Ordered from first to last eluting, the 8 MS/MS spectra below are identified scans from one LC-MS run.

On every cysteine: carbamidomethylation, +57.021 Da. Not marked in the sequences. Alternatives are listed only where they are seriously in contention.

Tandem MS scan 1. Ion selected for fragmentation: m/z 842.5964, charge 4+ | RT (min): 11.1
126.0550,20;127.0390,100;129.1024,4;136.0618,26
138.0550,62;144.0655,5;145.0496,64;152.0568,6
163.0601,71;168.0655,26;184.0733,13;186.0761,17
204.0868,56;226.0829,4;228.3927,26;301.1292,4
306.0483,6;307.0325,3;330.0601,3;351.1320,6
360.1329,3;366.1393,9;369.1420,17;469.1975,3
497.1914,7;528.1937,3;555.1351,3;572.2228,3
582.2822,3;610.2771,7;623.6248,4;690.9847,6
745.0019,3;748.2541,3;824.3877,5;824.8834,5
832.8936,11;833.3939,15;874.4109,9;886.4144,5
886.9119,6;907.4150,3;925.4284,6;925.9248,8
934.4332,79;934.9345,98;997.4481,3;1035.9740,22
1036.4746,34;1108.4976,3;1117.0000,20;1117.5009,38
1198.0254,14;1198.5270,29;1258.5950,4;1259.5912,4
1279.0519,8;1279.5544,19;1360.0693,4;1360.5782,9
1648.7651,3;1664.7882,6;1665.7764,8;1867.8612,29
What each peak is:
- 360.13: b3
- 497.19: b4
- 610.28: b5
- 129.10: y1-H2O
- 469.20: a4
- 582.28: a5
- 138.06: HexNAc fragment
- 144.07: HexNAc fragment
- 168.07: HexNAc-2H2O
- 186.08: HexNAc-H2O
- 204.09: HexNAc
- 366.14: HexHexNAc
- 528.19: Hex2HexNAc
- 690.98: Y2+++
- 745.00: Y3+++
- 832.89: Y0++
- 934.43: Y1++
- 1035.97: Y2++
- 1117.00: Y3++
- 1198.03: Y4++
- 1279.05: Y5++
- 1664.79: Y0
- 1867.86: Y1
- 833.39: Y0++ 13C
- 934.93: Y1++ 13C
- 1036.47: Y2++ 13C
- 1117.50: Y3++ 13C
- 1198.53: Y4++ 13C
- 1279.55: Y5++ 13C
Candidate: CAQHISFSSRN[Glycan:HexNAc2Hex8]ETK
ID confidence: good, 90%
Close rivals: none
Error: +0.4 ppm
Bonds covered: 3 of 13

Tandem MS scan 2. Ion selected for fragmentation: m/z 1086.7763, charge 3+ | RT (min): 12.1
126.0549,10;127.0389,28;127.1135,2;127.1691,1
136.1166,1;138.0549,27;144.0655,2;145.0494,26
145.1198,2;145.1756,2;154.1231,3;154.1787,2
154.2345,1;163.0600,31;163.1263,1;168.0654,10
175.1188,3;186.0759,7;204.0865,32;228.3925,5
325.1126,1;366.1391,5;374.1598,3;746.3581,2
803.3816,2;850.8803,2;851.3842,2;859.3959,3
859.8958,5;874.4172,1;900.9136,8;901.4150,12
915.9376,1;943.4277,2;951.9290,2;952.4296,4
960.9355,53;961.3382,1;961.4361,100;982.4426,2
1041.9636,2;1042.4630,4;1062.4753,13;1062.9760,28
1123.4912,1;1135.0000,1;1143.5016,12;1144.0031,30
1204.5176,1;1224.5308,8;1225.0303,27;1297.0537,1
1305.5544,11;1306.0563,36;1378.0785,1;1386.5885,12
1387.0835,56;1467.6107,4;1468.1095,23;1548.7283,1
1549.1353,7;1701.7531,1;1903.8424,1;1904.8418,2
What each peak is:
- 175.12: y1
- 746.36: y6
- 803.38: y7
- 874.42: y8
- 374.16: b3
- 138.05: HexNAc fragment
- 144.07: HexNAc fragment
- 168.07: HexNAc-2H2O
- 186.08: HexNAc-H2O
- 204.09: HexNAc
- 366.14: HexHexNAc
- 859.40: Y0++
- 960.94: Y1++
- 1062.48: Y2++
- 1143.50: Y3++
- 1224.53: Y4++
- 1305.55: Y5++
- 859.90: Y0++ 13C
- 961.44: Y1++ 13C
- 1062.98: Y2++ 13C
- 1144.00: Y3++ 13C
Candidate: GCRPTN[Glycan:HexNAc2Hex7]ASAGPLCSNR
ID confidence: good, 90%
Close rivals: none
Error: +0.0 ppm
Bonds covered: 5 of 15

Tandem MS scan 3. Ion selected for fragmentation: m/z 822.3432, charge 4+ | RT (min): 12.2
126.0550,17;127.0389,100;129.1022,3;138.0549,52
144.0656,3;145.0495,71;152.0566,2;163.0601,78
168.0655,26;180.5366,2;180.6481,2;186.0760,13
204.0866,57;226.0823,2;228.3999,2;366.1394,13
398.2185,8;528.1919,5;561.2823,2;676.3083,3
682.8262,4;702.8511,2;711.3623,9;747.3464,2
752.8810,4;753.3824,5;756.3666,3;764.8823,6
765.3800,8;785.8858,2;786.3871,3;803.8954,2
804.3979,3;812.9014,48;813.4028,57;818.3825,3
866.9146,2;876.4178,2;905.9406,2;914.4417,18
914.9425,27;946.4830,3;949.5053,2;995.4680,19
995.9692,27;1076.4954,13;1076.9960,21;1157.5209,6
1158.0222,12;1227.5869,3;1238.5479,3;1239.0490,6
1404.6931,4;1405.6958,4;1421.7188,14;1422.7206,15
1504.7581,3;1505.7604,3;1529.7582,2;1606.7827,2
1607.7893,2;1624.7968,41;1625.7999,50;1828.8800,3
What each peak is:
- 398.22: b3
- 561.28: b4
- 676.31: b5
- 747.35: b6
- 818.38: b7
- 946.48: b8
- 129.10: y1-H2O
- 138.05: HexNAc fragment
- 144.07: HexNAc fragment
- 168.07: HexNAc-2H2O
- 186.08: HexNAc-H2O
- 204.09: HexNAc
- 366.14: HexHexNAc
- 528.19: Hex2HexNAc
- 711.36: Y0++
- 812.90: Y1++
- 914.44: Y2++
- 995.47: Y3++
- 1076.50: Y4++
- 1157.52: Y5++
- 1421.72: Y0
- 1624.80: Y1
- 813.40: Y1++ 13C
- 914.94: Y2++ 13C
- 995.97: Y3++ 13C
- 1077.00: Y4++ 13C
- 1158.02: Y5++ 13C
- 1422.72: Y0 13C
- 1625.80: Y1 13C
Candidate: LFHYDAAKN[Glycan:HexNAc2Hex9]QSK
ID confidence: good, 90%
Close rivals: none
Error: -0.1 ppm
Bonds covered: 6 of 11

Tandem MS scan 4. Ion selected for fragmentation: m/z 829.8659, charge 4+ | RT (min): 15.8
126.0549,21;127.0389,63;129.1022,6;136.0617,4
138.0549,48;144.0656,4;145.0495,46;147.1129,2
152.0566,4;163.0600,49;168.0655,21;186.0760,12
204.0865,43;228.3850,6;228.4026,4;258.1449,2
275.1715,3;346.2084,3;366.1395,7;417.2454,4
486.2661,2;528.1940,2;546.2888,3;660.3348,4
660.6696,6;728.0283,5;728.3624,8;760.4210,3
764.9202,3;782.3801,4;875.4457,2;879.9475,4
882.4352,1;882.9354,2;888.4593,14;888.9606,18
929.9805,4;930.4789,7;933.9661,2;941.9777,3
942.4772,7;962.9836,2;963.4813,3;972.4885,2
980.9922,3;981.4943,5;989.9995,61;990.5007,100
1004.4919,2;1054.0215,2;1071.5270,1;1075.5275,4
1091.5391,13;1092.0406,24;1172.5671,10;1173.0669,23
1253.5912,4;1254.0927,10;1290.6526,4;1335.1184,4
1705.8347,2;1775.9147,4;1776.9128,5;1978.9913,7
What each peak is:
- 147.11: y1
- 275.17: y2
- 346.21: y3
- 417.25: y4
- 546.29: y5
- 760.42: y7
- 875.45: y8
- 1004.49: y9
- 1075.53: y10
- 1290.65: y12
- 486.27: b5
- 129.10: y1-H2O
- 138.05: HexNAc fragment
- 144.07: HexNAc fragment
- 168.07: HexNAc-2H2O
- 186.08: HexNAc-H2O
- 204.09: HexNAc
- 366.14: HexHexNAc
- 528.19: Hex2HexNAc
- 660.33: Y1+++
- 728.03: Y2+++
- 888.46: Y0++
- 990.00: Y1++
- 1091.54: Y2++
- 1172.57: Y3++
- 1253.59: Y4++
- 1775.91: Y0
- 1978.99: Y1
- 660.67: Y1+++ 13C
- 728.36: Y2+++ 13C
- 888.96: Y0++ 13C
- 990.50: Y1++ 13C
- 1092.04: Y2++ 13C
- 1173.07: Y3++ 13C
- 1254.09: Y4++ 13C
- 1776.91: Y0 13C
Candidate: SKGN[Glycan:HexNAc2Hex7]VSKAEDTIEAAQK
ID confidence: good, 90%
Close rivals: none
Error: -0.0 ppm
Bonds covered: 10 of 16

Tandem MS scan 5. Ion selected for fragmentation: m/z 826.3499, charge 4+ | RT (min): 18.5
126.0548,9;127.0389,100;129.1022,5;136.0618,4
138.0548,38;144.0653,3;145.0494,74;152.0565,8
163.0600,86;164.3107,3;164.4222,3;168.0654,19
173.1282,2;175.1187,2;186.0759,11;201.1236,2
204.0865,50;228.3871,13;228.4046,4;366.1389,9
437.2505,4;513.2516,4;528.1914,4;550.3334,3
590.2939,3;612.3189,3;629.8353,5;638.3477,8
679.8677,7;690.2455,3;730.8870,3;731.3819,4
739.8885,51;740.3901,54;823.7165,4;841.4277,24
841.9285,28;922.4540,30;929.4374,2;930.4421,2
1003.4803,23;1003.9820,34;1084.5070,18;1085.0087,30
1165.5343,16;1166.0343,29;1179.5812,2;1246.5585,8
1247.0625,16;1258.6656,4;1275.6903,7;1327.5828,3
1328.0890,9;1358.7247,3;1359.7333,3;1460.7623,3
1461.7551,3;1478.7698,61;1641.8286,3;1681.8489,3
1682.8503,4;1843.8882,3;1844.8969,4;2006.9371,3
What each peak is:
- 175.12: y1
- 513.25: y4
- 612.32: y5
- 201.12: b2
- 437.25: b4
- 550.33: b5
- 173.13: a2
- 138.05: HexNAc fragment
- 144.07: HexNAc fragment
- 168.07: HexNAc-2H2O
- 186.08: HexNAc-H2O
- 204.09: HexNAc
- 366.14: HexHexNAc
- 528.19: Hex2HexNAc
- 638.35: Y0++
- 739.89: Y1++
- 841.43: Y2++
- 922.45: Y3++
- 1003.48: Y4++
- 1084.51: Y5++
- 1275.69: Y0
- 1478.77: Y1
- 1681.85: Y2
- 1843.89: Y3
- 740.39: Y1++ 13C
- 841.93: Y2++ 13C
- 1003.98: Y4++ 13C
- 1085.01: Y5++ 13C
- 1682.85: Y2 13C
- 1844.90: Y3 13C
Candidate: SLVHLN[Glycan:HexNAc2Hex10]VSHNR
ID confidence: good, 90%
Close rivals: none
Error: -0.3 ppm
Bonds covered: 6 of 10

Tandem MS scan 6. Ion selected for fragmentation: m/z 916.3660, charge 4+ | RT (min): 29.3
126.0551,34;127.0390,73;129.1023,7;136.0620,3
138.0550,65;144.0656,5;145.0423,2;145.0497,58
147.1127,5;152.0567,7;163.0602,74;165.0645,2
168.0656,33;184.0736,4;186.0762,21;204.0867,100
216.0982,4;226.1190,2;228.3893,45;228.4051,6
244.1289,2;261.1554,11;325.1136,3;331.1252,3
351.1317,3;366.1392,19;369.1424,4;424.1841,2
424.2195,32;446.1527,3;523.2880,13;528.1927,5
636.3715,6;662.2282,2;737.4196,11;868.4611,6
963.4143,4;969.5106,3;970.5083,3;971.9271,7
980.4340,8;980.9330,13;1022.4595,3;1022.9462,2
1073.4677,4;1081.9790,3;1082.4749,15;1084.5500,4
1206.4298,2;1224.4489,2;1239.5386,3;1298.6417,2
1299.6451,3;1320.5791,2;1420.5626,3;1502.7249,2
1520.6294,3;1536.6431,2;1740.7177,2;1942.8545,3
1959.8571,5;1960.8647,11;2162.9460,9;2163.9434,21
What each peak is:
- 147.11: y1
- 261.16: y2
- 424.22: y3
- 523.29: y4
- 636.37: y5
- 737.42: y6
- 868.46: y7
- 969.51: y8
- 1298.64: y11
- 216.10: b2
- 331.13: b3
- 446.15: b4
- 662.23: b6
- 1536.64: b14
- 129.10: y1-H2O
- 244.13: y2-NH3
- 1206.43: b11-NH3
- 1420.56: b13-NH3
- 138.06: HexNAc fragment
- 144.07: HexNAc fragment
- 168.07: HexNAc-2H2O
- 186.08: HexNAc-H2O
- 204.09: HexNAc
- 366.14: HexHexNAc
- 528.19: Hex2HexNAc
- 980.43: Y0++
- 1081.98: Y1++
- 1959.86: Y0
- 2162.95: Y1
- 970.51: y8 13C
- 980.93: Y0++ 13C
- 1299.65: y11 13C
- 2163.94: Y1 13C
Candidate: TNDDSETN[Glycan:HexNAc2Hex8]NTMTLVYNK
ID confidence: good, 90%
Close rivals: none
Error: +0.2 ppm
Bonds covered: 12 of 16

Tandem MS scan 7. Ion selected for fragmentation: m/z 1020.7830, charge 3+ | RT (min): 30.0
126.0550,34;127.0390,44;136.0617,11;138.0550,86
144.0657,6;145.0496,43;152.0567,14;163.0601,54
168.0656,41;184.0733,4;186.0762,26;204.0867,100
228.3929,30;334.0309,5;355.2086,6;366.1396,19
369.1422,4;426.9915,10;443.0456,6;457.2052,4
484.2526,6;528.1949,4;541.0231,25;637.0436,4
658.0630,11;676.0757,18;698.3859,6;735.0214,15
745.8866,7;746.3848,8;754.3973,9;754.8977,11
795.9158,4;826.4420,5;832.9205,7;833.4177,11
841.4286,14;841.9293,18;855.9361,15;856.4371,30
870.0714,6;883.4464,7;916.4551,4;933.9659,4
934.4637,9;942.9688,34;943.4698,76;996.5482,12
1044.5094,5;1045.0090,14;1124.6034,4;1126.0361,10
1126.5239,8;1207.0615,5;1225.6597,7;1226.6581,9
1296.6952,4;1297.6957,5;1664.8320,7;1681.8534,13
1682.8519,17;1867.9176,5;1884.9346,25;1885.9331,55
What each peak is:
- 355.21: y3
- 484.25: y4
- 698.39: y6
- 826.44: y7
- 996.55: y9
- 1124.60: y10
- 1225.66: y11
- 1296.70: y12
- 754.40: y14++
- 457.21: b5
- 745.89: y14-NH3++
- 369.14: b4-NH3
- 138.06: HexNAc fragment
- 144.07: HexNAc fragment
- 168.07: HexNAc-2H2O
- 186.08: HexNAc-H2O
- 204.09: HexNAc
- 366.14: HexHexNAc
- 528.19: Hex2HexNAc
- 841.43: Y0++
- 942.97: Y1++
- 1044.51: Y2++
- 1681.85: Y0
- 1884.93: Y1
- 746.38: y14-NH3++ 13C
- 754.90: y14++ 13C
- 841.93: Y0++ 13C
- 943.47: Y1++ 13C
- 1226.66: y11 13C
- 1297.70: y12 13C
- 1682.85: Y0 13C
- 1885.93: Y1 13C
Candidate: SSPN[Glycan:HexNAc2Hex6]ATQGLQTIEHAK
ID confidence: good, 90%
Close rivals: none
Error: +2.7 ppm
Bonds covered: 9 of 15

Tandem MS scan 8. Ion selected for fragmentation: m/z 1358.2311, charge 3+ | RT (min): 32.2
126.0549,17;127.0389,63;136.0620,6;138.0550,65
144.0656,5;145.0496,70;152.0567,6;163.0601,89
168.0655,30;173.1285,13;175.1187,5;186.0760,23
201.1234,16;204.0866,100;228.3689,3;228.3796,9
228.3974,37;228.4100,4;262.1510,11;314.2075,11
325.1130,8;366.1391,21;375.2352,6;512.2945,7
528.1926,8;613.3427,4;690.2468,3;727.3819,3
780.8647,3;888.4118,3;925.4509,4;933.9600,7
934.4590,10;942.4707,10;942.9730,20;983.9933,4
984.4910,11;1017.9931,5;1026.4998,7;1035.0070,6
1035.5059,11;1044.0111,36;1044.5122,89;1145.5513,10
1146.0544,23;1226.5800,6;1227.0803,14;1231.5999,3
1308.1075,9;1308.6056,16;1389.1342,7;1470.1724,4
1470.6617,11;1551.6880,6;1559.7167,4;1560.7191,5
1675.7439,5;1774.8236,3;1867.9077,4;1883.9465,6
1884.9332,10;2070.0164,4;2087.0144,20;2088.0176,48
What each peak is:
- 175.12: y1
- 262.15: y2
- 375.24: y3
- 512.29: y4
- 613.34: y5
- 727.38: y6
- 201.12: b2
- 314.21: b3
- 173.13: a2
- 138.06: HexNAc fragment
- 144.07: HexNAc fragment
- 168.07: HexNAc-2H2O
- 186.08: HexNAc-H2O
- 204.09: HexNAc
- 366.14: HexHexNAc
- 528.19: Hex2HexNAc
- 942.47: Y0++
- 1044.01: Y1++
- 1145.55: Y2++
- 1226.58: Y3++
- 1883.95: Y0
- 2087.01: Y1
- 942.97: Y0++ 13C
- 1044.51: Y1++ 13C
- 1146.05: Y2++ 13C
- 1227.08: Y3++ 13C
- 2088.02: Y1 13C
Candidate: TVIVDNNTWNNTHISR, carrying an N-glycan of composition HexNAc2Hex11 (+2188.740 Da) at an undetermined site
ID confidence: good, 90%
Close rivals: none

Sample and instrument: Species listed for the study: Spodoptera frugiperda and Trichoplusia ni. Qualitative glycoproteomic survey of the native N-glycoproteome of insect cell lines used for recombinant protein production, looking for non-human glycan features such as phosphorylcholine and glucuronic acid. Whole-cell tryptic digests were enriched for glycopeptides by ion-pairing HILIC, and individual fractions were analysed by LC-MS/MS. These runs are fractions of a single pooled Sf9 sample. Digestion: trypsin. Acquisition was done on Orbitrap Exploris 480.